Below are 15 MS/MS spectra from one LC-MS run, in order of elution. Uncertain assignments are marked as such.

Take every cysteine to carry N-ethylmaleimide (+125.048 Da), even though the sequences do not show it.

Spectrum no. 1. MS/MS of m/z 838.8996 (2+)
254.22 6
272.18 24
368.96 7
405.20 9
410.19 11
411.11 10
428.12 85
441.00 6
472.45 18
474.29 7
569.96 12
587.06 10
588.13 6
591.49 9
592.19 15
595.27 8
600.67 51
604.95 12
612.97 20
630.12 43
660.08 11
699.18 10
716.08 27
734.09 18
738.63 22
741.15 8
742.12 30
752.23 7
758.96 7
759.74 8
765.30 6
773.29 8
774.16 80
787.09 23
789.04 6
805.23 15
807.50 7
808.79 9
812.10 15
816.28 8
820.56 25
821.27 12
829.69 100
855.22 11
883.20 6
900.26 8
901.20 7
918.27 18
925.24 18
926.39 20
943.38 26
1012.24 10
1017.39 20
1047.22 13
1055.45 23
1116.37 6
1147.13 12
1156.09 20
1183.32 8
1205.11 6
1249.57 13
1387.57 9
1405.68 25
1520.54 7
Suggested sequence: EAFEQEAIESN(deam)RPR
Confidence: 99%
Precursor mass error: +2.7 ppm
Order not fixed by the main ion series: A2-E4, S10-N11, P13-R14
Ion assignments: 254.22 is y2-H2O, 272.18 is y2, 410.19 is y3-H2O, 428.12 is y3, 472.45 is y8 2+, 587.06 is b5-H2O, 600.67 is y10 2+, 604.95 is b5, 630.12 is y5, 716.08 is b6-H2O, 734.09 is b6, 741.15 is y6-H2O, 765.30 is y13-H2O 2+, 774.16 is y13 2+, 787.09 is b7-H2O, 805.23 is b7, 829.69 is p-H2O 2+, 855.22 is y7-NH3, 900.26 is b8-H2O, 918.27 is b8, 926.39 is y8-NH3, 943.38 is y8, 1047.22 is b9, 1055.45 is y9-NH3, 1116.37 is b10-H2O, 1183.32 is y10-NH3, 1249.57 is b11, 1387.57 is b12-H2O, 1405.68 is b12

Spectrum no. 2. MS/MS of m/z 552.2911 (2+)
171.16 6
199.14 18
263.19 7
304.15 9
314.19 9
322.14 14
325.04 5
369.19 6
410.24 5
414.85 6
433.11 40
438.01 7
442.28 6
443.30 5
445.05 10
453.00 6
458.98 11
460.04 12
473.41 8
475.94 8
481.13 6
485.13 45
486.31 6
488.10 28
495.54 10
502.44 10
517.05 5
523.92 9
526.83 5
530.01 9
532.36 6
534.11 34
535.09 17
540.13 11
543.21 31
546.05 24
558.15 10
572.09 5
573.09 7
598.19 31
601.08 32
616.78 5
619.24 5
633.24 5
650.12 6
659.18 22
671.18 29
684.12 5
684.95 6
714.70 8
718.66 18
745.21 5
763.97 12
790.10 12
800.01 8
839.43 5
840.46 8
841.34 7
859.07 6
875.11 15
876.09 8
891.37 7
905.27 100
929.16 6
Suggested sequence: VVDMLLEQ(deam)R
Confidence: 99%
Precursor mass error: -1.4 ppm
Order not fixed by the main ion series: D3-M4, Q8-R9
Ion assignments: 304.15 is y2, 433.11 is y3, 445.05 is b4, 540.13 is b5-H2O, 543.21 is p-H2O 2+, 546.05 is y4, 558.15 is b5, 659.18 is y5, 671.18 is b6, 905.27 is y7

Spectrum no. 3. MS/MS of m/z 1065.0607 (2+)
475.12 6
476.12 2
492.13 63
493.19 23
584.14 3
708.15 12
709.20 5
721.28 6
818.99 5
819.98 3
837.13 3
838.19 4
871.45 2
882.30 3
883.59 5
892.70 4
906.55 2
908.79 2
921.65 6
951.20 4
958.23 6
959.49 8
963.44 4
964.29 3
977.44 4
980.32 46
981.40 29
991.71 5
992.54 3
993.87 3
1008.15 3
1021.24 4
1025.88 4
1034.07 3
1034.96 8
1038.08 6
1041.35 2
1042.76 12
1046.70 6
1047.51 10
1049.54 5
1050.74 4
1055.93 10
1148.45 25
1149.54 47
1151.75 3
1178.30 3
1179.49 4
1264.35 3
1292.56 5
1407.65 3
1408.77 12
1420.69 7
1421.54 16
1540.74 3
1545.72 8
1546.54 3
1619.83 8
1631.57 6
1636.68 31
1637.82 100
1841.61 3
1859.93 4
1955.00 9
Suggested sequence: IRVSQHGSDVVIETDFGLR at M+1
Confidence: 99%
Order not fixed by the main ion series: I1-Q5, G7-D9, V11-E13, T14-D15, F16-R19
Ion assignments: 475.12 is y4-NH3, 476.12 is y4-NH3 isotope, 492.13 is y4, 493.19 is y4 isotope, 584.14 is b5, 708.15 is y6, 709.20 is y6 isotope, 721.28 is b6, 963.44 is b9-NH3, 964.29 is b9-NH3 isotope, 980.32 is b9, 981.40 is b9 isotope, 1049.54 is y9, 1148.45 is y10, 1407.65 is y13, 1420.69 is b13, 1636.68 is b15

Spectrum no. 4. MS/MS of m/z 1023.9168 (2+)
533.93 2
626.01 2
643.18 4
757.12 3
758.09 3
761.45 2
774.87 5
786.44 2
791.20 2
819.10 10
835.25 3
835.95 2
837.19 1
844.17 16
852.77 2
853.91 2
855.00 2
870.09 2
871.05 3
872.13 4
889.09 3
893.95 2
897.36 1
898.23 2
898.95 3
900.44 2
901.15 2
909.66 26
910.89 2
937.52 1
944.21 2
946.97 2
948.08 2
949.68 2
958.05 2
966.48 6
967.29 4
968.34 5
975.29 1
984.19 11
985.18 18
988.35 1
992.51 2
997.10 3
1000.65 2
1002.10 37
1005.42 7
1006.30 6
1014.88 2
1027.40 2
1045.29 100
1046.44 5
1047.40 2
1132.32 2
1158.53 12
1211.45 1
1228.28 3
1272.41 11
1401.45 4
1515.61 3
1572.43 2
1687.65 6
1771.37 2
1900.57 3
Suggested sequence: DLMN(deam)GNENLPEGCEEEK
Confidence: 95%
Precursor mass error: -0.2 ppm
Order not fixed by the main ion series: P10-E11, G12-E16
Ion assignments: 757.12 is b7-H2O, 758.09 is b7-NH3, 819.10 is y6, 835.25 is y14-H2O 2+, 844.17 is y14 2+, 871.05 is b8-H2O, 872.13 is b8-NH3, 889.09 is b8, 909.66 is y15 2+, 966.48 is y16 2+, 984.19 is b9-H2O, 985.18 is b9-NH3, 1002.10 is b9, 1045.29 is y8, 1046.44 is y8 isotope, 1158.53 is y9, 1228.28 is b11, 1272.41 is y10, 1401.45 is y11, 1515.61 is y12, 1572.43 is y13, 1687.65 is y14, 1900.57 is b16

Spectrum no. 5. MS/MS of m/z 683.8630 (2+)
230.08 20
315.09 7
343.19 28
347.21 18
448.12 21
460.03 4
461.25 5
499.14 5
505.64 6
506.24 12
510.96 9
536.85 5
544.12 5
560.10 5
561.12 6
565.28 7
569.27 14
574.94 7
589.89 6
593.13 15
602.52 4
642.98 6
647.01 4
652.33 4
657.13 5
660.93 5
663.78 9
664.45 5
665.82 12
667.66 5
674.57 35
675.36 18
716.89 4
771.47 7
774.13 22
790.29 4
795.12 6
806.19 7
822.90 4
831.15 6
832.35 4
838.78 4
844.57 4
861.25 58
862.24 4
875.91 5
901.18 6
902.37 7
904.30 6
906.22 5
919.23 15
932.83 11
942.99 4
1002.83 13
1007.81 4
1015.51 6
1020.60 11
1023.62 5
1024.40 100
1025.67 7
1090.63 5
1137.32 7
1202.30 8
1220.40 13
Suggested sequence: N(deam)NIYSVNITSIK
Confidence: 90%
Runners-up: NN(deam)IYSVNITSIK (5%)
Precursor mass error: -1.9 ppm
Order not fixed by the main ion series: N1-N2, V6-N7, S10-I11
Ion assignments for the leading candidate: 230.08 is b2, 315.09 is a3, 343.19 is b3, 347.21 is y3, 448.12 is y4, 506.24 is b4, 544.12 is y5-NH3, 561.12 is y5, 569.27 is y10 2+, 593.13 is b5, 674.57 is p-H2O 2+, 774.13 is y7, 806.19 is b7, 861.25 is y8, 862.24 is y8 isotope, 901.18 is b8-H2O, 902.37 is b8-NH3, 919.23 is b8, 1020.60 is b9, 1024.40 is y9, 1202.30 is b11-H2O, 1220.40 is b11

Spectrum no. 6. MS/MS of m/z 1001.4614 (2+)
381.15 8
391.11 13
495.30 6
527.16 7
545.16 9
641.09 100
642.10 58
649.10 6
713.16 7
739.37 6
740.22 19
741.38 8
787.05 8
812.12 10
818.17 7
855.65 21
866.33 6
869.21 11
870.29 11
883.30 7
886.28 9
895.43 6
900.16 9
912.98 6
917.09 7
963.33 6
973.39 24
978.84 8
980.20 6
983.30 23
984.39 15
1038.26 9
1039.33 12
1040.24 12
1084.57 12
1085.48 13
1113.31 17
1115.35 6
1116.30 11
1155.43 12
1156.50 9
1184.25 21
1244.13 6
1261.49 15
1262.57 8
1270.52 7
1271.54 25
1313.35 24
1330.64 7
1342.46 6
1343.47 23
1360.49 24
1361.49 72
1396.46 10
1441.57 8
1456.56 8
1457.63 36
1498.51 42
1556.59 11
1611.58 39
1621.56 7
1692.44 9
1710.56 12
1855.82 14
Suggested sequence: SGATEVWDASQ(deam)EVPYAYK
Confidence: 90%
Precursor mass error: +3.9 ppm
Order not fixed by the main ion series: S1-E5, S10-E12, P14-Y15, A16-Y17
Ion assignments: 381.15 is y3, 545.16 is b6, 713.16 is b7-H2O, 740.22 is y6, 741.38 is y6 isotope, 1085.48 is y9, 1115.35 is b11-H2O, 1156.50 is y10, 1271.54 is y11, 1343.47 is b13-H2O, 1361.49 is b13, 1441.57 is b14-NH3, 1457.63 is y12, 1556.59 is y13, 1621.56 is b15, 1855.82 is b17

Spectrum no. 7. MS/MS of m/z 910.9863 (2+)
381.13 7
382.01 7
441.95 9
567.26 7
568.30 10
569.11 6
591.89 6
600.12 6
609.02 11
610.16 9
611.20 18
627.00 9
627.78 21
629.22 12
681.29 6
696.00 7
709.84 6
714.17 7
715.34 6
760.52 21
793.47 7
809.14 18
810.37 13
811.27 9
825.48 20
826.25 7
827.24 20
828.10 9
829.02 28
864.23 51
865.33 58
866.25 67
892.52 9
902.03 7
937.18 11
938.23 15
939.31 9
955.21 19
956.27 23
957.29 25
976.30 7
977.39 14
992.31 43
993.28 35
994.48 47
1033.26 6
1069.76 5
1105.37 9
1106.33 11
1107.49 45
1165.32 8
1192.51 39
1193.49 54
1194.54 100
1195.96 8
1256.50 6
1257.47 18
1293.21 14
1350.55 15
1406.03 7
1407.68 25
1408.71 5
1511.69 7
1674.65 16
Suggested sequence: GQDLGGVSIQPSLSVAYK at M+2
Confidence: 90%
Order not fixed by the main ion series: G1-V7, P11-L13, S14-V15, A16-K18
Ion assignments: 381.13 is y3, 567.26 is y5, 609.02 is b7-H2O, 627.00 is b7, 696.00 is b8-H2O, 714.17 is b8, 809.14 is b9-H2O, 827.24 is b9, 828.10 is b9 isotope, 864.23 is y8, 937.18 is b10-H2O, 938.23 is b10-NH3, 939.31 is b10-NH3 isotope, 955.21 is b10, 992.31 is y9, 1105.37 is y10, 1192.51 is y11

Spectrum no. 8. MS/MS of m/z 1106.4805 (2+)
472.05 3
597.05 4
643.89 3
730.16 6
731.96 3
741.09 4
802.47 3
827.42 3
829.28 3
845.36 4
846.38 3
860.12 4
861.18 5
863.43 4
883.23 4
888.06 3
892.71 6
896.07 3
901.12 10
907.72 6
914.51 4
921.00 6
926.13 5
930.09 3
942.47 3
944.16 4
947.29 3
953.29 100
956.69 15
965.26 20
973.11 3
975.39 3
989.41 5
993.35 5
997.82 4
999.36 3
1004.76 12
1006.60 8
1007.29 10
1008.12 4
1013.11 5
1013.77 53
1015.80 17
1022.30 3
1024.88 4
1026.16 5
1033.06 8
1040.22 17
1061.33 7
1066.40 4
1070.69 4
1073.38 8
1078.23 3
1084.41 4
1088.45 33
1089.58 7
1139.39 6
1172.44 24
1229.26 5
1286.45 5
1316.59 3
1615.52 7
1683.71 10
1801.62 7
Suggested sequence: ANPDMPHYFVGSGNQWGATY
Confidence: 99%
Precursor mass error: -0.7 ppm
Order not fixed by the main ion series: A1-N2, P3-M5, P6-Y8, G13-Q15, G17-T19
Ion assignments: 597.05 is y5, 901.12 is b16 2+, 926.13 is b8, 1004.76 is y18-H2O 2+, 1007.29 is b19-NH3 2+ or b19-H2O 2+, 1013.77 is y18 2+, 1015.80 is b19 2+, 1022.30 is y10-H2O, 1040.22 is y10, 1073.38 is b9, 1139.39 is y11, 1172.44 is b10, 1229.26 is b11, 1286.45 is y12, 1316.59 is b12, 1615.52 is b15, 1683.71 is y15, 1801.62 is b16

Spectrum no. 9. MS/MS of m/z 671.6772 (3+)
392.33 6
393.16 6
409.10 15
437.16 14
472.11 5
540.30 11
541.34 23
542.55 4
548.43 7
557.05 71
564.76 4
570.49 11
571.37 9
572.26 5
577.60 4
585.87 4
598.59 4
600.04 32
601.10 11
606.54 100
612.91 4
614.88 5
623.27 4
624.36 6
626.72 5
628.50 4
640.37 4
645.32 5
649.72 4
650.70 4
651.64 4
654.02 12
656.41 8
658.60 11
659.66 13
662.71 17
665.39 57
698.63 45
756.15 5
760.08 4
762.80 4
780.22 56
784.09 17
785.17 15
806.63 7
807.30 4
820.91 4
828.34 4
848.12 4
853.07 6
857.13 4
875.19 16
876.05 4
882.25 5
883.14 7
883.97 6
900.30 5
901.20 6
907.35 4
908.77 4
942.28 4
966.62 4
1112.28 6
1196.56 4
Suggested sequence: QPDIYAIVPDDFHGVTPK at M+1
Confidence: 98%
Order not fixed by the main ion series: Q1-I4, V8-K18
Ion assignments: 437.16 is b4-NH3, 557.05 is y10 2+ or b10 2+, 606.54 is y11 2+, 654.02 is y12-H2O 2+, 662.71 is y12 2+, 665.39 is p-H2O 3+, 698.63 is y13 2+, 780.22 is y14 2+

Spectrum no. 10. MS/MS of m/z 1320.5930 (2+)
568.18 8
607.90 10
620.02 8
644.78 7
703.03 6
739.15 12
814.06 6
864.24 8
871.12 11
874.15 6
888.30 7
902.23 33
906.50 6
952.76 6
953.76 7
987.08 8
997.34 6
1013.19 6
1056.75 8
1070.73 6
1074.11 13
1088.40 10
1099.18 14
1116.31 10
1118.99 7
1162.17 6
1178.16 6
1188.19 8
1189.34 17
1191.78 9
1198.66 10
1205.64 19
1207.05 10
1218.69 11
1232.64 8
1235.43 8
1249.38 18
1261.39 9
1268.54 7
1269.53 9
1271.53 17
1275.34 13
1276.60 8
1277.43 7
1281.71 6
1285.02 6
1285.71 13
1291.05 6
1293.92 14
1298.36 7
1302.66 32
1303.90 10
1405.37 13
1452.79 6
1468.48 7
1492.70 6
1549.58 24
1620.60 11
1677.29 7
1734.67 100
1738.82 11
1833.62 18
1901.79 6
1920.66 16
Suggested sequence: NIANSGYSVGGAGSSETWYMTAFNR
Confidence: 99%
Precursor mass error: +0.1 ppm
Order not fixed by the main ion series: N1-I2, A3-S5, G6-Y7, G13-S14, S15-E16, T21-R25
Ion assignments: 607.90 is y5, 703.03 is b7-NH3, 739.15 is y6, 888.30 is b9-H2O, 902.23 is y7, 906.50 is b9, 1070.73 is y20 2+, 1088.40 is y8, 1189.34 is y9, 1207.05 is y23 2+, 1235.43 is b14, 1405.37 is y11, 1549.58 is y13, 1620.60 is y14, 1734.67 is y16, 1738.82 is b18, 1833.62 is y17, 1901.79 is b19, 1920.66 is y18

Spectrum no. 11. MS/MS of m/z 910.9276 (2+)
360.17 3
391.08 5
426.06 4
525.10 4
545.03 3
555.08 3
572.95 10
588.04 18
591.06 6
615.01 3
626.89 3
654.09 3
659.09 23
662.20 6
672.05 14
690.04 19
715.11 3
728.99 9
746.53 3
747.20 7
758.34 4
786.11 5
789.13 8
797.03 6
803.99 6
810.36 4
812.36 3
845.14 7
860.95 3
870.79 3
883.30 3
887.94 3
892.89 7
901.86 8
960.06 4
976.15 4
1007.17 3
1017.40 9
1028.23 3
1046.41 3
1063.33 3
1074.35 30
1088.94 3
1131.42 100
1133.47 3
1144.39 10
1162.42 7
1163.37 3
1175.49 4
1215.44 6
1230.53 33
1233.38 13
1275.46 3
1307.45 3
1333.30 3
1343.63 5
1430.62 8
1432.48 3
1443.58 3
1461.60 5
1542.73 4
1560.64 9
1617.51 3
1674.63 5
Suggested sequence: N(deam)GAFSLVGGGDSVACVNK
Confidence: 99%
Precursor mass error: -0.2 ppm
Order not fixed by the main ion series: N1-F4, G10-D11
Ion assignments: 360.17 is y3, 391.08 is b4, 572.95 is b6-H2O, 588.04 is y4, 591.06 is b6, 659.09 is y5, 662.20 is a7, 672.05 is b7-H2O or y13 2+, 690.04 is b7, 728.99 is b8-H2O, 747.20 is b8, 758.34 is y6, 786.11 is b9-H2O, 845.14 is y7, 901.86 is p-H2O 2+, 976.15 is b11, 1017.40 is y9, 1046.41 is b12-NH3, 1063.33 is b12, 1074.35 is y10, 1131.42 is y11, 1144.39 is b13-H2O, 1162.42 is b13, 1163.37 is b13 isotope, 1215.44 is b14-H2O, 1230.53 is y12, 1233.38 is b14, 1343.63 is y13, 1430.62 is y14, 1443.58 is b15-H2O, 1461.60 is b15, 1560.64 is b16, 1674.63 is b17

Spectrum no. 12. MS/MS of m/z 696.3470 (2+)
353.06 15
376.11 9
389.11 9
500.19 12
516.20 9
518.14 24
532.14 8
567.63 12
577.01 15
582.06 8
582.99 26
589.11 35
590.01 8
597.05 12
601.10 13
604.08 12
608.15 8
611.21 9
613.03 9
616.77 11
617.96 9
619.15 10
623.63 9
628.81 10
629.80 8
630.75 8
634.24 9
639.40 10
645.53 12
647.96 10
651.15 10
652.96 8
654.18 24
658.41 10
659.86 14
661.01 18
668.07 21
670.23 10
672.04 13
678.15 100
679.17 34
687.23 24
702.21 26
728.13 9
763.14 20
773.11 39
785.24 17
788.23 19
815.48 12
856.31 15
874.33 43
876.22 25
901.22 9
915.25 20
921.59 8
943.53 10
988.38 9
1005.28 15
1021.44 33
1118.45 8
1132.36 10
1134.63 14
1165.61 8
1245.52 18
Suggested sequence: SGELELDAWMIK
Confidence: 90%
Precursor mass error: -0.6 ppm
Order not fixed by the main ion series: S1-E3, D7-A8, W9-M10
Ion assignments: 577.01 is y4, 601.10 is a6, 687.23 is p-H2O 2+, 763.14 is y6, 876.22 is y7, 1005.28 is y8, 1118.45 is y9, 1132.36 is b10, 1245.52 is b11

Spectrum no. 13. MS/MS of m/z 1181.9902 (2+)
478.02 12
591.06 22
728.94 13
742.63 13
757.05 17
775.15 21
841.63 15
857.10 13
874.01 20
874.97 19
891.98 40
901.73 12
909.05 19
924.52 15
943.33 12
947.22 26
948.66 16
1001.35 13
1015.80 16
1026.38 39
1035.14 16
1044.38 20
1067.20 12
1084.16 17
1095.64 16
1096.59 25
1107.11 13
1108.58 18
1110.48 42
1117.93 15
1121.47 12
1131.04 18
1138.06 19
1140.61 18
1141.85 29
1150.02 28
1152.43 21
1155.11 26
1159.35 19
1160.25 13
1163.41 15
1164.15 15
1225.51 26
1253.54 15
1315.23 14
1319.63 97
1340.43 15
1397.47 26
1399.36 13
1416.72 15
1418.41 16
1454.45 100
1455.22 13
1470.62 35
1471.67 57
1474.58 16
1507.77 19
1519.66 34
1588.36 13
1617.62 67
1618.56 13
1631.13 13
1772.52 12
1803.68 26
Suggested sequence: GWDSNWYGGN(deam)DYGDALLEDSK
Confidence: 98%
Precursor mass error: -0.1 ppm
Order not fixed by the main ion series: G1-N5, G13-D14, A15-L16, E18-K21
Ion assignments: 478.02 is y4, 591.06 is y5, 728.94 is b6-NH3, 775.15 is y7, 909.05 is b7, 947.22 is y9, 1110.48 is y10, 1225.51 is y11, 1340.43 is y12, 1397.47 is y13, 1399.36 is b12-NH3, 1454.45 is y14, 1588.36 is b14, 1617.62 is y15, 1618.56 is y15 isotope, 1772.52 is b16, 1803.68 is y16

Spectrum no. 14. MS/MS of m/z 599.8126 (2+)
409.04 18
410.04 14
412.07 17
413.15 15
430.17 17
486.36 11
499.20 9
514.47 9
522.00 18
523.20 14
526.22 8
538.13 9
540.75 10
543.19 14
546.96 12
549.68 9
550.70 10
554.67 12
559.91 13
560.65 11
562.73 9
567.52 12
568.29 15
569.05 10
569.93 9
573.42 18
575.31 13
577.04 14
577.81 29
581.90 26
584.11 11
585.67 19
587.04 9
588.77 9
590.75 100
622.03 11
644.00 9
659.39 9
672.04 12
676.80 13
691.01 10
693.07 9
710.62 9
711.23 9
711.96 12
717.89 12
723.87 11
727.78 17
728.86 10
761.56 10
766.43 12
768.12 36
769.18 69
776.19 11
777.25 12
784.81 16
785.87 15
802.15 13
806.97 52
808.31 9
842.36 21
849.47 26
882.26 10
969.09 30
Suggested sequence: DNSIFVLDFK at M+1
Confidence: 35%
Ion assignments: 409.04 is y3, 412.07 is b4-H2O, 430.17 is b4, 522.00 is y4, 577.04 is b5, 768.12 is y6

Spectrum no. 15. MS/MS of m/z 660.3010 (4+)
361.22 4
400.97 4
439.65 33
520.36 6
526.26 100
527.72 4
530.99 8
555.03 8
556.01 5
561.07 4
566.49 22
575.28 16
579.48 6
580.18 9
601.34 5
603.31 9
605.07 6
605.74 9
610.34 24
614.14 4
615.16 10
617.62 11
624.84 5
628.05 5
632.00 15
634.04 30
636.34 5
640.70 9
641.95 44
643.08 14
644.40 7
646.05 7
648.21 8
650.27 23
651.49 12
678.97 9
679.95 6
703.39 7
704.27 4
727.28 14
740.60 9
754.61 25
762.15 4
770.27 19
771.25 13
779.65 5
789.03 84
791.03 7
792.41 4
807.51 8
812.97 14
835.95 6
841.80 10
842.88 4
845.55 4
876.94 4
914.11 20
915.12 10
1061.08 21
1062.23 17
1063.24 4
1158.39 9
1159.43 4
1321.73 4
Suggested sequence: YYCLDMFPYPSGNGLHVGHWR at M+1
Confidence: 99%
Order not fixed by the main ion series: Y1-F7, S11-H19, W20-R21
Ion assignments: 361.22 is y2, 439.65 is y12 3+, 526.26 is y14 3+, 601.34 is y11-H2O 2+, 610.34 is y11 2+, 636.34 is y5-H2O, 740.60 is y13 2+, 789.03 is y14 2+, 1158.39 is b8, 1159.43 is b8 isotope

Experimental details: The peptides come from proteins digested with trypsin. Fragmentation by CID; spectra measured on Orbitrap Fusion Lumos. Expect fragment mass errors of up to 0.5 m/z.